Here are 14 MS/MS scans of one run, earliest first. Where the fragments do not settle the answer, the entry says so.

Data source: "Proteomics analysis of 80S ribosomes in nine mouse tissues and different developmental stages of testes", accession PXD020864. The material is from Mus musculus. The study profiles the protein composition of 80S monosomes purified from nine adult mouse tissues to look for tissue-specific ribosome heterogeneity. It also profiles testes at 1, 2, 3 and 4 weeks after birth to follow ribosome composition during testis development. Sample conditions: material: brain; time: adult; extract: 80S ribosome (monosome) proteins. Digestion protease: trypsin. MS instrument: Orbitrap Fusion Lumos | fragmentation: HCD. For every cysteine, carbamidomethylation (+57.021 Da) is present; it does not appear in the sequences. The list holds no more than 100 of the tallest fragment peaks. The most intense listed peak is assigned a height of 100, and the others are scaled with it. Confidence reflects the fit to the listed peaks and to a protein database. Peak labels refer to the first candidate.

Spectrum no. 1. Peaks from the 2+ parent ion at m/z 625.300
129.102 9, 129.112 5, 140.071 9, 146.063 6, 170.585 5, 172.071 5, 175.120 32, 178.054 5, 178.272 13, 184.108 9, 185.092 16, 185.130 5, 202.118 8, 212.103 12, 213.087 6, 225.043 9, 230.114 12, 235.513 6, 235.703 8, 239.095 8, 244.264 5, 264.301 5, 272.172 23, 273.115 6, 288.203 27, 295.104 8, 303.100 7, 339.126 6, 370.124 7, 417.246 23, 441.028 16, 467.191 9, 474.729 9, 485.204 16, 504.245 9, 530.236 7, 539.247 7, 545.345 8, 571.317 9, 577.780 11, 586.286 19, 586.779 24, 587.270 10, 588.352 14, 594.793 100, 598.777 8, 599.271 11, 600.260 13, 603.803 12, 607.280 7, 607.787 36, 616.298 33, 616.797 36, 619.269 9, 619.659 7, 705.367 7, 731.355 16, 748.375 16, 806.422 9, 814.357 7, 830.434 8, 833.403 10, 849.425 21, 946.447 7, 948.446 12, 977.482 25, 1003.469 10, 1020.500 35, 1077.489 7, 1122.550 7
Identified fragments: 175.120 (y1) | 288.203 (y2) | 417.246 (y3) | 588.352 (y4) | 748.375 (y5) | 849.425 (y6) | 1020.500 (y8) | 230.114 (b2) | 571.317 (y4-NH3) | 731.355 (y5-NH3) | 946.447 (y7-NH3) | 1003.469 (y8-NH3) | 212.103 (b2-H2O) | 213.087 (b2-NH3) | 485.204 (b5-NH3) | 202.118 (a2) | 616.298 (prec-H2O++) | 129.112 (imm. R) | 616.797 (prec-H2O++ M+1)
Assignment: QTGNTCK(carb)ELR, 0.90
Theoretical neutral mass: 1248.5881 Da | Taxon: Mus musculus

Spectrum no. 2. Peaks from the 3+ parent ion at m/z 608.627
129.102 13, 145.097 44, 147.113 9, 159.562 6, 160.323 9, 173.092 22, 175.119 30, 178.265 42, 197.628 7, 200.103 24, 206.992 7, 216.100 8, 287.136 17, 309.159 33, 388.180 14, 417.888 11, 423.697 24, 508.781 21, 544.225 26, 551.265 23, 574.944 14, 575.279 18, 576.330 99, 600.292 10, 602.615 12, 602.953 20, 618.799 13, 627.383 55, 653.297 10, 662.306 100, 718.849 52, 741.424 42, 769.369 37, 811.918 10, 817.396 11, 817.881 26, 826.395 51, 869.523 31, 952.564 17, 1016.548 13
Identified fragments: 175.119 (y1) | 309.159 (y5++) | 423.697 (y7++) | 662.306 (y11++) | 718.849 (y12++) | 769.369 (y13++) | 826.395 (y14++) | 551.265 (y14+++) | 574.944 (y15+++) | 173.092 (b2) | 287.136 (b3) | 388.180 (b4) | 600.292 (y5-NH3) | 653.297 (y11-H2O++) | 817.396 (y14-H2O++) | 817.881 (y14-NH3++) | 145.097 (a2) | 602.615 (prec-H2O+++) | 602.953 (prec-NH3+++) | 216.100 (NT internal) | 575.279 (y15+++ M+1)
Assignment: TANTISKFDNN(deam)GNRDR, 0.95
Theoretical neutral mass: 1822.8558 Da | Taxon: Mus musculus

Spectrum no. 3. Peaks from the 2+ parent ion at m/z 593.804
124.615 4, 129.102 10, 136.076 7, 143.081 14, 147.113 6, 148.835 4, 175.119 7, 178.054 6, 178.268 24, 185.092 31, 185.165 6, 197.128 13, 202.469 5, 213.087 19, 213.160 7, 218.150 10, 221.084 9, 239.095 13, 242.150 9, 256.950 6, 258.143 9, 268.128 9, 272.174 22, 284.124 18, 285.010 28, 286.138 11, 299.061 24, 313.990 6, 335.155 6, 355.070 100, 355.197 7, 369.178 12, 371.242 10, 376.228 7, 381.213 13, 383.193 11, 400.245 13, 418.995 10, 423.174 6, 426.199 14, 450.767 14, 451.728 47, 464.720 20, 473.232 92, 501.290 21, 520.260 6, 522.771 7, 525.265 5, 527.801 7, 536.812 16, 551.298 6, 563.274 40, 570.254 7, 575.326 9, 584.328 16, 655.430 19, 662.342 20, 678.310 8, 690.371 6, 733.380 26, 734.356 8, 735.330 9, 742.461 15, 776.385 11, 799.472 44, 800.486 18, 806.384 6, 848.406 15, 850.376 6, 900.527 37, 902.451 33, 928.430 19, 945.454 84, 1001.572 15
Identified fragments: 175.119 (y1) | 335.155 (y2) | 563.274 (y4) | 662.342 (y5) | 733.380 (y6) | 848.406 (y7) | 945.454 (y8) | 473.232 (y8++) | 522.771 (y9++) | 143.081 (b2) | 242.150 (b3) | 525.265 (b6) | 928.430 (y8-NH3) | 464.720 (y8-NH3++) | 284.124 (PDA internal) | 286.138 (DAV internal) | 383.193 (AVPD internal)
Assignment: AAVPDAVGK(carb)CR, 0.90
Theoretical neutral mass: 1185.5924 Da

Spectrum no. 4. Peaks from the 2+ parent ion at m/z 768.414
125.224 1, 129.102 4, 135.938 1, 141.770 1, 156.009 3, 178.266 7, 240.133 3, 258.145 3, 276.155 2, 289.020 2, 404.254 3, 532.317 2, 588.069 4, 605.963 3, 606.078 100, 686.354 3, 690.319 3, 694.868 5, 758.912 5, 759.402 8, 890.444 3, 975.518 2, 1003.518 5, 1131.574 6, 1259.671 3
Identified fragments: 276.155 (y2) | 404.254 (y3) | 532.317 (y4) | 690.319 (b6) | 890.444 (b8) | 1003.518 (b9) | 1131.574 (b10) | 1259.671 (b11) | 694.868 (b12++) | 129.102 (y1-H2O) | 258.145 (y2-H2O) | 686.354 (b12-NH3++) | 975.518 (a9) | 758.912 (prec-H2O++) | 759.402 (prec-NH3++)
Assignment: RFDEAALSIQKEK picked at isotope +1, 0.99
Theoretical neutral mass: 1533.8151 Da | Taxon: Mus musculus

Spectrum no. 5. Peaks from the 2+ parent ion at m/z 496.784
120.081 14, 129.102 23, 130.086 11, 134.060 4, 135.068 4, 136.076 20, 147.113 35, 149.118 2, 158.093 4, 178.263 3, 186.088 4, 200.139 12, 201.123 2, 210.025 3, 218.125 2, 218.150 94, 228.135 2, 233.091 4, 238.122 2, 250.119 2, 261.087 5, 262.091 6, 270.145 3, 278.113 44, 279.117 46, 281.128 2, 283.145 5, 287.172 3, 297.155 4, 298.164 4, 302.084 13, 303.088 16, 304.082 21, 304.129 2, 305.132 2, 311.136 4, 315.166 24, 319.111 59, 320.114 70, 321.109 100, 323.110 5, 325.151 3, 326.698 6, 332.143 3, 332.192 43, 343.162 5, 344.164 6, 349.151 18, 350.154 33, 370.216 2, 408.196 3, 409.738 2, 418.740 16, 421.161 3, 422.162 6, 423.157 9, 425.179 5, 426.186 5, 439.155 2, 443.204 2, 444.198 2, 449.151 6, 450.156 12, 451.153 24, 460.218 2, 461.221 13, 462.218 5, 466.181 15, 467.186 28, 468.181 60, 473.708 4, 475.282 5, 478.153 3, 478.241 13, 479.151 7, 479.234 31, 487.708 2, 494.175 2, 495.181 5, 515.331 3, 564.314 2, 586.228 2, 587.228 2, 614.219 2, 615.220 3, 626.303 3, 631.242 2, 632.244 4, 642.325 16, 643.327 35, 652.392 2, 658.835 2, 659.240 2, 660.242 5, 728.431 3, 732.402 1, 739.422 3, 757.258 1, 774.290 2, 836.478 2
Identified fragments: -
Assignment: none found

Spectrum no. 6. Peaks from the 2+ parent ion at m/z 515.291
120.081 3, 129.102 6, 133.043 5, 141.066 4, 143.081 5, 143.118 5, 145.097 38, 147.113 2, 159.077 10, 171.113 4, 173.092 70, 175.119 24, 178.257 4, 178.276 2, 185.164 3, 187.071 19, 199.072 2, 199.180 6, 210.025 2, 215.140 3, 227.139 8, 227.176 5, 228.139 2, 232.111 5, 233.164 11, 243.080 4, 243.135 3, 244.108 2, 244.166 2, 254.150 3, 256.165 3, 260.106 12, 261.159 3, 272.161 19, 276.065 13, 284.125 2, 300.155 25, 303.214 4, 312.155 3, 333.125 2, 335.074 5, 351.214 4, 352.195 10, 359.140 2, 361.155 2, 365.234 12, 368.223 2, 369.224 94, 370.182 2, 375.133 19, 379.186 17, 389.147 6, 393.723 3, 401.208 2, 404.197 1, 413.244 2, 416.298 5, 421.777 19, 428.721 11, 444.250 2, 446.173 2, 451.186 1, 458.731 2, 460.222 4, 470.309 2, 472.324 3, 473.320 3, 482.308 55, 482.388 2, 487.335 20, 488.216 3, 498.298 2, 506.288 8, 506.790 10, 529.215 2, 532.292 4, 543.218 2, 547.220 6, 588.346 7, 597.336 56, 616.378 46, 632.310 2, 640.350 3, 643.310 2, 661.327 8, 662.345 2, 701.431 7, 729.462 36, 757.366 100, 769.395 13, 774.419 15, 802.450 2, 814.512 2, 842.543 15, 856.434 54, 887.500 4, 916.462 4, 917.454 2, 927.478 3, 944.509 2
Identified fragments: 147.113 (y1) | 244.166 (y2) | 532.292 (y4) | 661.327 (y5) | 774.419 (y6) | 887.500 (y7) | 444.250 (y7++) | 143.081 (b1) | 256.165 (b2) | 498.298 (b4) | 129.102 (y1-H2O) | 227.139 (y2-NH3) | 769.395 (b6-NH3) | 506.288 (prec-H2O++) | 133.043 (imm. C(cam)) | 506.790 (prec-H2O++ M+1)
Assignment: (carb)-VIIECKPK, 0.35; alternatively NWIEALRK, 0.30

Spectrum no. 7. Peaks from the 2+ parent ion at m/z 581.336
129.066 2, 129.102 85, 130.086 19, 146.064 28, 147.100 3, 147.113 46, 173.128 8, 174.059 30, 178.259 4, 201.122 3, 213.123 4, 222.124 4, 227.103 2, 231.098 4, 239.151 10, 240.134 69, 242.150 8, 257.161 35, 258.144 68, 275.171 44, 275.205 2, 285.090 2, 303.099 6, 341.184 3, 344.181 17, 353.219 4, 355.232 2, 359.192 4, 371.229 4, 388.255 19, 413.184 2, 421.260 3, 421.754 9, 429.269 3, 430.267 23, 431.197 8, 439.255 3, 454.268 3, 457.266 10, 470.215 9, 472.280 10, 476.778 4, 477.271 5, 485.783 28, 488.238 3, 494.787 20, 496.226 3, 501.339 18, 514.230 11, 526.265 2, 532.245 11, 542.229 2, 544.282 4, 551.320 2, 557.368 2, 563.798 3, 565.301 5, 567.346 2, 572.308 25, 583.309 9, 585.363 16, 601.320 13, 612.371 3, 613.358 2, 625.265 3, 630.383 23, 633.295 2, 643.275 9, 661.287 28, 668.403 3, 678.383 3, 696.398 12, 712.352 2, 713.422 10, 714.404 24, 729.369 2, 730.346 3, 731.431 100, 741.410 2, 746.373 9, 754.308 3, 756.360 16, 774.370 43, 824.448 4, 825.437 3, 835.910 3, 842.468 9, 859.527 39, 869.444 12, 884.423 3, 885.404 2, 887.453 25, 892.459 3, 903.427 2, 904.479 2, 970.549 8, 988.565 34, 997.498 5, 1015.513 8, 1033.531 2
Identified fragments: 147.113 (y1) | 275.205 (y2) | 258.144 (b2) | 661.287 (b5) | 774.370 (b6) | 887.453 (b7) | 129.102 (y1-H2O) | 130.086 (y1-NH3) | 240.134 (b2-H2O) | 643.275 (b5-H2O) | 756.360 (b6-H2O) | 869.444 (b7-H2O) | 633.295 (a5) | 746.373 (a6)
Assignment: (carb)-TLQQM(ox)LLKK, 0.90
Theoretical neutral mass: 1160.6587 Da | Taxon: Mus musculus

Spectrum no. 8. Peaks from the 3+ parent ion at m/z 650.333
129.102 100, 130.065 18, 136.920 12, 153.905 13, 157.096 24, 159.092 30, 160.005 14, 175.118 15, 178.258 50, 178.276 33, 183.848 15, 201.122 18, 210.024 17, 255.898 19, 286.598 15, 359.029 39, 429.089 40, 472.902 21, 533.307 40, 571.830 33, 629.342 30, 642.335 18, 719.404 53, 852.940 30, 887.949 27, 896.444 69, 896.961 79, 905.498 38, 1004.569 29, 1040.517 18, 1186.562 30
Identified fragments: 175.118 (y1) | 533.307 (y5) | 719.404 (y7) | 905.498 (y8) | 1004.569 (y9) | 852.940 (y16++) | 896.444 (y17++) | 157.096 (b2) | 887.949 (y17-NH3++) | 129.102 (a2) | 201.122 (TV internal) | 159.092 (imm. W)
Assignment: GVSSGQENGKVWSVASTVR picked at isotope +1, 0.90
Theoretical neutral mass: 1946.9810 Da | Taxon: Mus musculus

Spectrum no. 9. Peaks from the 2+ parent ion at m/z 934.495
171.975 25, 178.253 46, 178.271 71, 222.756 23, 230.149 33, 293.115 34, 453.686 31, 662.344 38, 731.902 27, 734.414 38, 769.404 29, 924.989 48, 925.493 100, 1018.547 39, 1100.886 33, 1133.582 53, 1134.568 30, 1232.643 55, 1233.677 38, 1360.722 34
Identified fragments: 662.344 (y6) | 1018.547 (y9) | 1133.582 (y10) | 1232.643 (y11) | 1360.722 (y12) | 293.115 (b2) | 734.414 (b6) | 924.989 (prec-H2O++) | 925.493 (prec-NH3++) | 230.149 (TK internal)
Assignment: EYLTKVDKLDASESLR picked at isotope +1, 0.90
Theoretical neutral mass: 1865.9735 Da

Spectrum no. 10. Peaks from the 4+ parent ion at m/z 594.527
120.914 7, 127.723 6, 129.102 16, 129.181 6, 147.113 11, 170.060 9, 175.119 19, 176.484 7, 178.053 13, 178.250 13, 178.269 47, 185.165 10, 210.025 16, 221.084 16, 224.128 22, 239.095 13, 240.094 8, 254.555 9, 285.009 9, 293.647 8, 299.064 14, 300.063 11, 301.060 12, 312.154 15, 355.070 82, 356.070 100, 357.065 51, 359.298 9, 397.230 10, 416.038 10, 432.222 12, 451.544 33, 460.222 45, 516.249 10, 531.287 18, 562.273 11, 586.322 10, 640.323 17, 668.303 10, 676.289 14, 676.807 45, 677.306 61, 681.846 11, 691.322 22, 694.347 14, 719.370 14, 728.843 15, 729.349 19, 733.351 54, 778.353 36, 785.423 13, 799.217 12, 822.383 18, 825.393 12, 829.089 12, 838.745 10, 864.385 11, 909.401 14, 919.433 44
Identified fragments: 175.119 (y1) | 432.222 (y3) | 531.287 (y4) | 691.322 (y5) | 778.353 (y6) | 909.401 (y7) | 562.273 (b9++) | 676.807 (b11++) | 451.544 (b11+++) | 733.351 (b12++) | 677.306 (b6-NH3) | 668.303 (b11-NH3++)
Assignment: RIDDGHRLCNDLMSCVQER picked at isotope +1, 0.90
Theoretical neutral mass: 2373.0736 Da | Taxon: Mus musculus

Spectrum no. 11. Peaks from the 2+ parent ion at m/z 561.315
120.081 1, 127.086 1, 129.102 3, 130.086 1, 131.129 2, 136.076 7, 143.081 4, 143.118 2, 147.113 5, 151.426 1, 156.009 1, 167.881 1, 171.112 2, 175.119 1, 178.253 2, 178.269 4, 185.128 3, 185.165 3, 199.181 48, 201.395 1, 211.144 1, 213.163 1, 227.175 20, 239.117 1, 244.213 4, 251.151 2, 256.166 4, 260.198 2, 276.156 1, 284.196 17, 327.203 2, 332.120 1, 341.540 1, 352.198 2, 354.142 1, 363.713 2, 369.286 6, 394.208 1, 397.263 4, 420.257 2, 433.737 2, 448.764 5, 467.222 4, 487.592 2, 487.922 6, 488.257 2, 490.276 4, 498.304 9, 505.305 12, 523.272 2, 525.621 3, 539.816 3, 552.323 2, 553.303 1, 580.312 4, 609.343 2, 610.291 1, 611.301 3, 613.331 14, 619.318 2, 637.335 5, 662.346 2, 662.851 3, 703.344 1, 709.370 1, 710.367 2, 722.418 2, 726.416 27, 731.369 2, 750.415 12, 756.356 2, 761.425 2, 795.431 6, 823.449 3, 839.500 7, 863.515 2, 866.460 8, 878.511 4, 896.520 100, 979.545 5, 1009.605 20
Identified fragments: 147.113 (y1) | 276.156 (y2) | 795.431 (y6) | 866.460 (y7) | 433.737 (y7++) | 979.545 (y8) | 490.276 (y8++) | 143.081 (b1) | 256.166 (b2) | 327.203 (b3) | 488.257 (b8++) | 129.102 (y1-H2O) | 130.086 (y1-NH3) | 136.076 (imm. Y)
Assignment: (carb)-VLAYDKLEK, 0.35

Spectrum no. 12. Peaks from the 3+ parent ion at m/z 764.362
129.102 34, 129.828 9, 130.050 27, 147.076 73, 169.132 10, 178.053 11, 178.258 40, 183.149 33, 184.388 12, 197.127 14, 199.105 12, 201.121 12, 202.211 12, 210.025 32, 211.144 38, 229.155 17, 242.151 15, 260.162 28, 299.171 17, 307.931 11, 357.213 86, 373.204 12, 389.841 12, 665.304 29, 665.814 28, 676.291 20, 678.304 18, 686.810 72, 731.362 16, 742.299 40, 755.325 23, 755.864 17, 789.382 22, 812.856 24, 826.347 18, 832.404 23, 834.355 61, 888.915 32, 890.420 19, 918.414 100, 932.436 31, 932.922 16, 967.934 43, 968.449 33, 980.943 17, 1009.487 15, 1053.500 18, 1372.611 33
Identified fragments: -
Assignment: not identified

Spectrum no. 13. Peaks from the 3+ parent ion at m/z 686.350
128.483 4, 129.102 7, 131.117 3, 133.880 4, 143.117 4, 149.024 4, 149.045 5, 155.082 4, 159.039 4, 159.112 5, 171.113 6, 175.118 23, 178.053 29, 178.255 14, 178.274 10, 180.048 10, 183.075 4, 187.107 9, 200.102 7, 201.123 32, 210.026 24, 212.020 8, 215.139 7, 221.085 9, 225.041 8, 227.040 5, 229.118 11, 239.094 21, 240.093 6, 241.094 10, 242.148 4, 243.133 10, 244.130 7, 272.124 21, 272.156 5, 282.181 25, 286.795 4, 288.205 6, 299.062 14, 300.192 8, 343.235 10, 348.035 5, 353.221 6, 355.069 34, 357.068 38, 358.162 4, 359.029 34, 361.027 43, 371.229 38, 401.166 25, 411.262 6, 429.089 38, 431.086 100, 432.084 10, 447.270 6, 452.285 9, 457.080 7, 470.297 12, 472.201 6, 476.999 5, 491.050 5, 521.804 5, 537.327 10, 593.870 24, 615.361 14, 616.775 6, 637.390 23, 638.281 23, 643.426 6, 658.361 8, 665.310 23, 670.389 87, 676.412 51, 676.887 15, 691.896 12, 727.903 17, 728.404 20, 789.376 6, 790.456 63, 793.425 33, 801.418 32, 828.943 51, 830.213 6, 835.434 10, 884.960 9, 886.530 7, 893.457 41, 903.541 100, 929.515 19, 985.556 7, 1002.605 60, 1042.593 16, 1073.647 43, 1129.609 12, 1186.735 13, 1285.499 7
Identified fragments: 175.118 (y1) | 447.270 (y4) | 615.361 (y6) | 801.418 (y8) | 929.515 (y9) | 1042.593 (y10) | 521.804 (y10++) | 670.389 (y13++) | 727.903 (y14++) | 793.425 (y15++) | 828.943 (y16++) | 893.457 (y17++) | 159.039 (b1) | 272.124 (b2) | 401.166 (b3) | 472.201 (b4) | 884.960 (y17-NH3++) | 244.130 (a2) | 411.262 (PSIL internal) | 728.404 (y14++ M+1)
Assignment: (carb)-DIEAMDPSILKGEPASGKR, 0.80

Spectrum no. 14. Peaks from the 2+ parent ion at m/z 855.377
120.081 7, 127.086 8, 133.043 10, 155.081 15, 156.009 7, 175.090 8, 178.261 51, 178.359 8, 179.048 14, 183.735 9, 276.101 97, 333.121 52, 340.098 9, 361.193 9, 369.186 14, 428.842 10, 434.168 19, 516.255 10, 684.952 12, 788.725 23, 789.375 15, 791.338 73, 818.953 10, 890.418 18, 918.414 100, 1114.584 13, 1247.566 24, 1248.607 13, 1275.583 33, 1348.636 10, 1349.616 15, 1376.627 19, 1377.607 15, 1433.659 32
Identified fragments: 179.048 (y1) | 1275.583 (y11) | 1376.627 (y12) | 1433.659 (y13) | 133.043 (imm. C(cam))
Assignment: STSGTSCASPRGPQRC picked at isotope +1, 0.75